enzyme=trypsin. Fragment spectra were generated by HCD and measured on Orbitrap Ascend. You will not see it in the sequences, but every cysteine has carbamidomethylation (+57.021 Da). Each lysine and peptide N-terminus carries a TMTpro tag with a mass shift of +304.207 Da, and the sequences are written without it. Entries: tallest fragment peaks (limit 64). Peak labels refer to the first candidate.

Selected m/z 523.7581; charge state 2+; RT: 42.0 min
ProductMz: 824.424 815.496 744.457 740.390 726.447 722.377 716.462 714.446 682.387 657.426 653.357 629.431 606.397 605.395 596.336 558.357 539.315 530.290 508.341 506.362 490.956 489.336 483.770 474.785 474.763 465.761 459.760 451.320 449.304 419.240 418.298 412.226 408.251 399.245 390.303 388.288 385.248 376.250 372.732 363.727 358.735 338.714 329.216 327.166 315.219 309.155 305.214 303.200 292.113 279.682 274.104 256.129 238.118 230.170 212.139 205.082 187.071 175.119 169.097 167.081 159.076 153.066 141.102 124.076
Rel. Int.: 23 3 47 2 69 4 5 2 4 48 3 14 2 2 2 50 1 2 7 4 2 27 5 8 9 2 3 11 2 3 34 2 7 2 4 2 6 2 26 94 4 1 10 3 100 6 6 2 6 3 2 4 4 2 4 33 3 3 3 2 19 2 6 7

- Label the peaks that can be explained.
  205.082: y2, 292.113: y3, 418.298: b1, 489.336: b2, 187.071: y2-H2O, 274.104: y3-H2O, 558.357: b3-H3PO4, 657.426: b4-H3PO4, 744.457: b5-H3PO4, 824.424: b5-H2O, 815.496: b6-H3PO4, 390.303: a1, 474.763: parent-H3PO4++, 305.214: cleaved tag

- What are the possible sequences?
  LAS[Phospho]VSAD
Estimated probability: 98%
Next best: none

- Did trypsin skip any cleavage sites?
  Missed cleavages: none.

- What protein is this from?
  Microtubule-associated protein 2 (MAP2, P11137), residues 819 to 825; it is shared, with other genes numbering 1.

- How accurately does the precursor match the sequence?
  The deviation from the calculated m/z of 523.7581 is -0.1 ppm.

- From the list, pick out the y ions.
  y2 and y3.